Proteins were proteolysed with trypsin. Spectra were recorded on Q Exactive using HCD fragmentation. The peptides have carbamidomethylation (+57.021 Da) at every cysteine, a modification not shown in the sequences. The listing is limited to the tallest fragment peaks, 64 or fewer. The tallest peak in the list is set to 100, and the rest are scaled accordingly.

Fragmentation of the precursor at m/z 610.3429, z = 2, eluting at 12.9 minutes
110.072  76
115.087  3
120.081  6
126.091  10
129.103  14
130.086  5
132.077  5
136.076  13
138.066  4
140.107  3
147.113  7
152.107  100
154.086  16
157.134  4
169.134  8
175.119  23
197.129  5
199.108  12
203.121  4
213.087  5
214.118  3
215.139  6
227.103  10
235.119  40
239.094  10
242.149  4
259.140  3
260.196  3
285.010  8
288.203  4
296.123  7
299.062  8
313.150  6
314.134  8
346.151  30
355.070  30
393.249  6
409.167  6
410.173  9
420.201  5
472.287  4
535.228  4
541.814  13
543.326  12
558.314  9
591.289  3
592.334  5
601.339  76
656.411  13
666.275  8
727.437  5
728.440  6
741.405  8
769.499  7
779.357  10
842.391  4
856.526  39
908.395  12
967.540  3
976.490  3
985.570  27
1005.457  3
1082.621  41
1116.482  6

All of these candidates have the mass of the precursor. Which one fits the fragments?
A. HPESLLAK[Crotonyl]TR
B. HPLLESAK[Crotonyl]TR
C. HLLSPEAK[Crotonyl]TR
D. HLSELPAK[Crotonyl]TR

Candidate A: HPESLLAK[Crotonyl]TR. b and y ions with a match: 10 for A, 7 for B, 5 for C and 5 for D.

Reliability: very high
Fragment ions: {"immonium H": 110.07, "y1": 175.12, "internal PE-CO": 199.11, "internal PE": 227.10, "b2": 235.12, "y2-NH3": 259.14, "internal PES-H2O": 296.12, "internal PES": 314.13, "b3-H2O": 346.15, "y3": 472.29, "y9^2+": 541.81, "y4": 543.33, "prec-H2O^2+": 601.34, "y5": 656.41, "y6": 769.50, "y7": 856.53, "y8": 985.57, "y9": 1082.62}